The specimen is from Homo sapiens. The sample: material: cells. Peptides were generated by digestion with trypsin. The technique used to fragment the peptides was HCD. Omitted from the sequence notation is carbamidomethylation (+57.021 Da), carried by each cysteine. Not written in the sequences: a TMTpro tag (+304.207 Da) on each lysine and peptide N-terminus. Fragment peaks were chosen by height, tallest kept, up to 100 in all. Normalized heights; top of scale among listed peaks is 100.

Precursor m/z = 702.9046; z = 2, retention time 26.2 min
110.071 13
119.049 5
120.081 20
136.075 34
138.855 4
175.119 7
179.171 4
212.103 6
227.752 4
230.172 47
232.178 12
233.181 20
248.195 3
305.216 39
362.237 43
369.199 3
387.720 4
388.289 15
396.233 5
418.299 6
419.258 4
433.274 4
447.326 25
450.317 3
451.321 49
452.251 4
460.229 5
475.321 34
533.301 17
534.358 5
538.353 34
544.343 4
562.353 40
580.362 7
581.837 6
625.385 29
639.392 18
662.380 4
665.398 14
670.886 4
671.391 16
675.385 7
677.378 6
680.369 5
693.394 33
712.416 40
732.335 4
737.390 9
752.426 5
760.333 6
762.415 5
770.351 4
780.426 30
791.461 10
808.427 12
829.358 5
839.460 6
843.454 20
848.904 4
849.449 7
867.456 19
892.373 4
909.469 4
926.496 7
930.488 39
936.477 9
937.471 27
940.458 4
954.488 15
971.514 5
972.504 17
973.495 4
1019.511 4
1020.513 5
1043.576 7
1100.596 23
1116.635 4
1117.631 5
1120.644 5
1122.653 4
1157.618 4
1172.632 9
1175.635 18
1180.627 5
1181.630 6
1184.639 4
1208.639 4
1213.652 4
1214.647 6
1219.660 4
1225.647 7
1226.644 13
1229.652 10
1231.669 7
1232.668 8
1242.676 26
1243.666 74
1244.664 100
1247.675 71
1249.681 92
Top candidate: GISMSSSK
Confidence in the match: 99%
Calculated monoisotopic mass: 1403.7939 Da | Mass error: +0.5 ppm | Share of listed intensity explained: 37% | Cleavages seen: 7 of 7 | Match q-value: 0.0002 | From protein: Talin-1 (TLN1, Q9Y490) | Location: 1307-1314 | Precursor neutral mass: 1403.795 Da | Order not shown by the fragments: none
Marked peaks: 305.216: tag ion, 362.237: b1+, 447.326: a2+, 451.321: y1+, 475.321: b2+, 534.358: a3+, 538.353: y2+, 544.343: b3-H2O+, 562.353: b3+, 625.385: y3+, 665.398: a4+, 675.385: b4-H2O+, 693.394: b4+, 712.416: y4+, 752.426: a5+, 762.415: b5-H2O+, 780.426: b5+, 839.460: a6+, 843.454: y5+, 849.449: b6-H2O+, 867.456: b6+, 926.496: a7+, 930.488: y6+, 936.477: b7-H2O+, 954.488: b7+, 1043.576: y7+